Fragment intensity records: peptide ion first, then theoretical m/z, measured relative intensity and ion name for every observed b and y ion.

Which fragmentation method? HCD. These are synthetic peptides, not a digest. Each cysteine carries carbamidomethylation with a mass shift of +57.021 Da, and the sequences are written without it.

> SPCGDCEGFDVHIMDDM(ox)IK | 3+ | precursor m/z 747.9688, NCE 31
1436.655 <11> y12;
1232.565 <17> y10;
1224.430 <12> b11;
1125.361 <33> b10;
1117.538 <13> y9;
1029.407 <43> y17^2+;
1018.470 <57> y8;
949.392 <50> y16^2+;
920.881 <11> y15^2+;
881.411 <100> y7;
863.368 <22> y14^2+;
783.352 <14> y13^2+;
768.327 <92> y6;
718.831 <28> y12^2+;
681.248 <19> b12^2+;
637.286 <26> y5;
616.786 <15> y10^2+;
559.273 <49> y9^2+;
522.259 <34> y4;
517.171 <29> b5;
509.738 <82> y8^2+;
407.232 <27> y3;
345.123 <45> b3;
260.197 <28> y2;
185.092 <58> b2;
147.113 <100> y1

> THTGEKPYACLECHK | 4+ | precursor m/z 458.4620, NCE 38
1177.513 <4> y9;
1080.460 <8> y8;
917.397 <16> y7;
846.360 <14> y6;
746.340 <1> y12^2+;
686.329 <16> y5;
654.321 <4> b6;
653.308 <1> y10^2+;
589.260 <7> y9^2+;
573.256 <27> b10^2+;
573.245 <27> y4;
540.734 <5> y8^2+;
526.226 <11> b5;
493.241 <5> b9^2+;
463.215 <1> b12^3+;
459.202 <5> y7^2+;
457.722 <4> b8^2+;
444.202 <32> y3;
423.683 <7> y6^2+;
420.201 <1> b11^3+;
397.183 <7> b4;
393.176 <3> y9^3+;
376.190 <1> b7^2+;
343.668 <2> y5^2+;
340.162 <14> b3;
284.172 <31> y2;
239.114 <100> b2;
222.605 <3> y3^2+;
147.113 <10> y1;
142.589 <1> y2^2+

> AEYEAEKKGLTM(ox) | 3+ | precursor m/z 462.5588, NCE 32
1022.519 <18> y9;
893.476 <63> y8;
822.439 <26> y7;
693.396 <39> y6;
657.816 <37> y11^2+;
593.295 <100> y10^2+;
565.301 <30> y5;
511.763 <35> y9^2+;
493.193 <8> b4;
447.242 <45> y8^2+;
437.206 <4> y4;
364.150 <19> b3;
347.202 <5> y6^2+;
267.101 <52> y2;
201.087 <80> b2;
166.053 <81> y1

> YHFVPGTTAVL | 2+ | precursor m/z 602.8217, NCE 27
1073.542 <16> b10;
974.473 <100> b9;
903.436 <23> b8;
802.388 <9> b7;
701.341 <3> b6;
658.377 <15> y7;
547.266 <39> b4;
537.274 <10> b10^2+;
487.740 <21> b9^2+;
452.222 <10> b8^2+;
448.198 <22> b3;
301.130 <10> b2;
231.170 <28> y2;
132.102 <10> y1

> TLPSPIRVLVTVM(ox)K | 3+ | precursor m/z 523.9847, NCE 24
805.485 <1> y7;
734.950 <1> y13^2+;
706.417 <1> y6;
678.408 <100> y12^2+;
629.881 <4> y11^2+;
593.333 <1> y5;
586.365 <11> y10^2+;
537.839 <1> y9^2+;
496.277 <1> b5;
494.264 <1> y4;
393.217 <1> y3;
294.148 <1> y2;
215.139 <14> b2;
147.113 <1> y1

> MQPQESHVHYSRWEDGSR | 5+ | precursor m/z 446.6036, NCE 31
808.372 <11> y13^2+;
749.321 <8> y6;
696.326 <33> y11^2+;
646.792 <100> y10^2+;
624.951 <16> y15^3+;
619.275 <86> b10^2+;
582.264 <18> y14^3+;
578.263 <65> y9^2+;
563.242 <8> y5;
539.250 <17> y13^3+;
510.240 <25> y12^3+;
496.731 <30> y8^2+;
464.553 <10> y11^3+;
453.215 <4> y7^2+;
434.199 <12> y4;
431.530 <43> y10^3+;
319.172 <31> y3;
260.106 <24> b2;
175.119 <15> y1

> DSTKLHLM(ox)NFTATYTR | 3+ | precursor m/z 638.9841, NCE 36
1233.593 <2> y10;
1120.509 <6> y9;
1056.514 <26> b9;
973.474 <39> y8;
942.471 <2> b8;
859.431 <29> y7;
856.943 <3> y14^2+;
806.419 <2> y13^2+;
795.436 <9> b7;
742.372 <4> y12^2+;
712.362 <100> y6;
685.830 <8> y11^2+;
682.352 <28> b6;
611.315 <83> y5;
602.295 <2> b10^2+;
545.293 <7> b5;
540.278 <36> y4;
528.761 <11> b9^2+;
471.739 <10> b8^2+;
439.230 <18> y3;
432.209 <2> b4;
398.222 <7> b7^2+;
341.680 <13> b6^2+;
276.167 <8> y2;
203.066 <12> b2;
175.119 <18> y1